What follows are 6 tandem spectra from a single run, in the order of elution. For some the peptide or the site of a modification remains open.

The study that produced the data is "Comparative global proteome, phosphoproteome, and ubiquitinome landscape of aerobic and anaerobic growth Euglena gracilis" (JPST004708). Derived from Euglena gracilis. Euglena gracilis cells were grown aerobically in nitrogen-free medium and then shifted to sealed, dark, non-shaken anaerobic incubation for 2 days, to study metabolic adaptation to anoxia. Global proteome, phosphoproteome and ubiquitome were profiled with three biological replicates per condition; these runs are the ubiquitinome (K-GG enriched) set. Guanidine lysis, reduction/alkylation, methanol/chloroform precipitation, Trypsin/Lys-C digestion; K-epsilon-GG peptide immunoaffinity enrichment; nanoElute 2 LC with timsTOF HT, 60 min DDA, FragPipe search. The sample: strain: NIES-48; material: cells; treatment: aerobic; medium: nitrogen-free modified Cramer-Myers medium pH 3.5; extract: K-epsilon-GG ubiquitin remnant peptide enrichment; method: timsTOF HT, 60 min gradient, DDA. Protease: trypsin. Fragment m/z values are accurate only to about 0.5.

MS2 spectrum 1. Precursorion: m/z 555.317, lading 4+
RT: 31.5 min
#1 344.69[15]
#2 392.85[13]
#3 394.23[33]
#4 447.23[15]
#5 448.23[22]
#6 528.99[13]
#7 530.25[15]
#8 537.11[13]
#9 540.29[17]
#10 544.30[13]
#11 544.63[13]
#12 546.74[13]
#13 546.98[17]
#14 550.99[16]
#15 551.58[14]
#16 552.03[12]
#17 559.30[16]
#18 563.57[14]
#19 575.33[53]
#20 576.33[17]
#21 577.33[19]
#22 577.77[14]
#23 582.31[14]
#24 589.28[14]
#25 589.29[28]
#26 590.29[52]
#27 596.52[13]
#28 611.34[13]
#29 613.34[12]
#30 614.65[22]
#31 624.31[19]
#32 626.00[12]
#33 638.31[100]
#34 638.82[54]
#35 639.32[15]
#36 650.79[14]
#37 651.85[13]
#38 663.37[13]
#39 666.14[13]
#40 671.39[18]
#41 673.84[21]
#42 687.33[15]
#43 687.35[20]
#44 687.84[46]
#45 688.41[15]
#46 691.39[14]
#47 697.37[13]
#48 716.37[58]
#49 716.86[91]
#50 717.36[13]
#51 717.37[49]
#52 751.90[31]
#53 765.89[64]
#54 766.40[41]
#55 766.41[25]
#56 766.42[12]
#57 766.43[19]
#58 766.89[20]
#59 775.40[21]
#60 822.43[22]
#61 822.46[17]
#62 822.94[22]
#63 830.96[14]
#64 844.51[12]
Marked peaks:
447.23: y4
575.33: y5 +K
394.23: y7++ +VI
844.51: y8 +G
589.29: b5
638.31: b11++
687.84: b12++ +V
716.86: b13++ +G
765.89: b14++ +V
822.43: b15++ +I
576.33: y5 isotope
Assignment: FAVRDMRQTVAVGVIKSVNK (prob. 99%)

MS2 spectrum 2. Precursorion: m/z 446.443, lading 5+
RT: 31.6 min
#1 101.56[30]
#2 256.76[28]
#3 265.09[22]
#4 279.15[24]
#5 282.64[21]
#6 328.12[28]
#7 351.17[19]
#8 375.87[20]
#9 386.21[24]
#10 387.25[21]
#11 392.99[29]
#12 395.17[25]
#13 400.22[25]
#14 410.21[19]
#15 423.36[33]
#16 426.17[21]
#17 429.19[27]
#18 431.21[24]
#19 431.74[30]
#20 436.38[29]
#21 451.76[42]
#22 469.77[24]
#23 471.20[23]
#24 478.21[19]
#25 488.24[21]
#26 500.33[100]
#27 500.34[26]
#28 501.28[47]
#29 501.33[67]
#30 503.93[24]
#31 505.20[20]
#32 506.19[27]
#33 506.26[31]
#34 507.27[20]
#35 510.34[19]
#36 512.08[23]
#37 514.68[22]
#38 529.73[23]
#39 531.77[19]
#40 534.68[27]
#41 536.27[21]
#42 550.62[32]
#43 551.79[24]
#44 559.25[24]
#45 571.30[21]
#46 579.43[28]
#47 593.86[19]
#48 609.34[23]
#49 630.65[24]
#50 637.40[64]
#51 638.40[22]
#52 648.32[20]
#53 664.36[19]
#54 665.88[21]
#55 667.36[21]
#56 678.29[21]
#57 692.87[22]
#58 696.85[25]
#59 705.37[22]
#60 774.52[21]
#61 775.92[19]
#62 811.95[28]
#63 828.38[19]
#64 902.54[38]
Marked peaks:
500.33: y4
637.40: y5 +H
375.87: y6++ +L
534.68: y9++ +EST
775.92: y12++ +IQK(+114.04)
678.29: b6
638.40: y5 isotope
Assignment: TLADYNIQK(+114.04)ESTLHLVLR (prob. 90%)

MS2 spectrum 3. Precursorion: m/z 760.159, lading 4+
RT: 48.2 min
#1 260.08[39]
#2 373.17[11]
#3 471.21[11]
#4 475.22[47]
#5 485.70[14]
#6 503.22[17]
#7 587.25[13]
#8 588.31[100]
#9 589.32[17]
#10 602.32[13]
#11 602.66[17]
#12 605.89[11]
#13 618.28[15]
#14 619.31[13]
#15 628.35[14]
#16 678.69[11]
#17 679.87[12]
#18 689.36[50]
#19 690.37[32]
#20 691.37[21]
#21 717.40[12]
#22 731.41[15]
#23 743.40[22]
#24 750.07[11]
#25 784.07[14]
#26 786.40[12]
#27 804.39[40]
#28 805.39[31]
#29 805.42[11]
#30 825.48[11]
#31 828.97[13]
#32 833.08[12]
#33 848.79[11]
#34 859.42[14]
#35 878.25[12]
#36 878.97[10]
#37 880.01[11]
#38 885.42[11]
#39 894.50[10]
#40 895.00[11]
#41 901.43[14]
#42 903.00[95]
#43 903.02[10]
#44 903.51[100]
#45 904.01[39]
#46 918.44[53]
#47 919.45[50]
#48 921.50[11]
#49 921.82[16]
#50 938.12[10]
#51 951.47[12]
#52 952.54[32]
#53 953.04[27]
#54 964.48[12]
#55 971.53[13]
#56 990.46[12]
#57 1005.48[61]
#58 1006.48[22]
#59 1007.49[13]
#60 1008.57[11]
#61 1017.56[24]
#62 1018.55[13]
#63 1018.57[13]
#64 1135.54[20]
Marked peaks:
475.22: y4
588.31: y5 +I
689.36: y6 +T
804.39: y7 +D
918.44: y8 +N
1005.48: y9 +S
260.08: b2 +MQ
373.17: b3 +I
731.41: b13++
903.51: b16++ +TLE
952.54: b17++ +V
1017.56: b18++ +E
786.40: y7-H2O
901.43: y8-NH3
503.22: b4-NH3 or y9++
589.32: y5 isotope
1006.48: y9 isotope
Assignment: MQIFVKTLTGKTITLEVESNDTIDNVK (prob. 99%)

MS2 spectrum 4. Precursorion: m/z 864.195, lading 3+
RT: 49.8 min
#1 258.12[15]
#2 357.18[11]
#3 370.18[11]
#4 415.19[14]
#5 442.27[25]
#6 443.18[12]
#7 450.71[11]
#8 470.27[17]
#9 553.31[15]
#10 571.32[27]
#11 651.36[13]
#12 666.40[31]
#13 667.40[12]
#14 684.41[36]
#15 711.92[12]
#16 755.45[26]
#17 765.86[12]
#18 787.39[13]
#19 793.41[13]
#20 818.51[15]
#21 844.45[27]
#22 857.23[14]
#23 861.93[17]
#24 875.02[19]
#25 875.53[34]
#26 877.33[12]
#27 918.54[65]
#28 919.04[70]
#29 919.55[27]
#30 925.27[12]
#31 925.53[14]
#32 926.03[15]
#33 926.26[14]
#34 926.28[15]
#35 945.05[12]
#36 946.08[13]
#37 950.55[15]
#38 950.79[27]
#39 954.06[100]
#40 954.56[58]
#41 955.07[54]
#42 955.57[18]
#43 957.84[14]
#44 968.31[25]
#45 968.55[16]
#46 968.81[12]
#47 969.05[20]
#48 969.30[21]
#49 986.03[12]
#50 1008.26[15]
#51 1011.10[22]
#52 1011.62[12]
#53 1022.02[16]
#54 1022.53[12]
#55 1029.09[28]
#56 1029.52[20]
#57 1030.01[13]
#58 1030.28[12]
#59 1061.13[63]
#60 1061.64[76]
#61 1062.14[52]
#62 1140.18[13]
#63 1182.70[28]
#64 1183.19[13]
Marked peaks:
818.51: y13++
919.04: y16++ +SGG
954.06: y17++ +A
1011.10: y18++ +I
1061.64: y19++ +T
1182.70: y22++ +SGV
470.27: b5
571.32: b6 +T
684.41: b7 +I
755.45: b8 +A
258.12: y2-NH3
553.31: b6-H2O
666.40: b7-H2O
875.02: y15++ or b18++
667.40: b7-H2O isotope
Assignment: LLSGVTIASGGVLPNIQQVLLK(+114.04)KK (prob. 50%) or LLSGVTIASGGVLPNIQQVLLKK(+114.04)K (prob. 40%)

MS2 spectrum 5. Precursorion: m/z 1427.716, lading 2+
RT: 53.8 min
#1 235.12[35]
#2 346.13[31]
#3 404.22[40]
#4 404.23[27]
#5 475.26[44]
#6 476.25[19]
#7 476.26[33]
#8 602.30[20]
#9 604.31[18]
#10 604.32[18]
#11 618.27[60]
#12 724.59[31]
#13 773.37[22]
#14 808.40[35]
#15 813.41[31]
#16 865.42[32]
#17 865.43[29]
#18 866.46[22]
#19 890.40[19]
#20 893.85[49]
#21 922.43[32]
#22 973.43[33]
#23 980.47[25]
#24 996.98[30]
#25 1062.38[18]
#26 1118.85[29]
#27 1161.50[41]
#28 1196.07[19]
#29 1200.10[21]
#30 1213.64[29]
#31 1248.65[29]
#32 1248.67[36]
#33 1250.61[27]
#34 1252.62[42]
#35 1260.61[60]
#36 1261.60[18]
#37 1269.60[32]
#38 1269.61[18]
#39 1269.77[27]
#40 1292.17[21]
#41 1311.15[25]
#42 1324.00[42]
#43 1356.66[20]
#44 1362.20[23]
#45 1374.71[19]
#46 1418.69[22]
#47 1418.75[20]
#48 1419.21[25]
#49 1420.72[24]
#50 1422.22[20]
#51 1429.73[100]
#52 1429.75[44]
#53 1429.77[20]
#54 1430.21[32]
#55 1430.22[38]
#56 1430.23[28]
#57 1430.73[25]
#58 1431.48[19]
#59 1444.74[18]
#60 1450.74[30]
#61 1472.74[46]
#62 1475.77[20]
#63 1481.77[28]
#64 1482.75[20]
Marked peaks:
404.22: y4
475.26: y5 +A
604.32: y6 +E
808.40: y8 +GF
865.42: y9 +G
1269.60: y13
1481.77: y15 +VI
1248.67: y26++
618.27: b6
1161.50: b12
1260.61: b13 +V
1472.74: b15 +LV
1356.66: b14-NH3
1062.38: a11
1444.74: a15
1418.69: precursor-H2O++
476.25: y5 isotope
1261.60: b13 isotope
1482.75: y15 isotope
Assignment: NMITGTSQADAAVLVIDSTTGGFEAGISK (prob. 90%)

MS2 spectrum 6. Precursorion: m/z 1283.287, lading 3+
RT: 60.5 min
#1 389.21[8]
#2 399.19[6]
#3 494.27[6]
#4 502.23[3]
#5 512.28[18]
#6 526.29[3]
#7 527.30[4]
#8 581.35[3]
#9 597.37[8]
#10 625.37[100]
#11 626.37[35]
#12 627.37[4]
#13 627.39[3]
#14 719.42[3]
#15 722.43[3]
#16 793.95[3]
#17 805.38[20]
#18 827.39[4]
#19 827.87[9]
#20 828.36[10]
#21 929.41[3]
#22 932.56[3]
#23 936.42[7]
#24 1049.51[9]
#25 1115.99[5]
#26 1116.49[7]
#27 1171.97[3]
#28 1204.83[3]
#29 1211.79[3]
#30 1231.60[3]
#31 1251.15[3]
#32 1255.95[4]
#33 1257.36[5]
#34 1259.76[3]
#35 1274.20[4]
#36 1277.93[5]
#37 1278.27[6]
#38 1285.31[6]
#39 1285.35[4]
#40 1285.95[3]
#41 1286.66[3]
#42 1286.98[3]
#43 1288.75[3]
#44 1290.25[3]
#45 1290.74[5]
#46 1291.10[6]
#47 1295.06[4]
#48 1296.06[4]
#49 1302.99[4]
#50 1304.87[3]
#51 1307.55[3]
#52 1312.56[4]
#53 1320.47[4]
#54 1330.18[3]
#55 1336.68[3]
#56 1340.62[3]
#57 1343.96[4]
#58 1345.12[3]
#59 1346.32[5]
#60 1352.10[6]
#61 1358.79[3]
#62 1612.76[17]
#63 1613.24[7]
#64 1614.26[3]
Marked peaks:
389.21: y3 +LEK
805.38: y7
936.42: y8 +M
1049.51: y9 +L
828.36: y14++
1115.99: y19++
1295.06: y22++ +END
399.19: b4
512.28: b5 +L
625.37: b6 +L
722.43: b7 +P
932.56: b9 +PI
1259.76: b12 +DVI
494.27: b5-H2O
597.37: a6
626.37: b6 isotope
Assignment: ALVDLLPPIDVIENDPYNSDPYDTELMSDDVLEK (prob. 90%)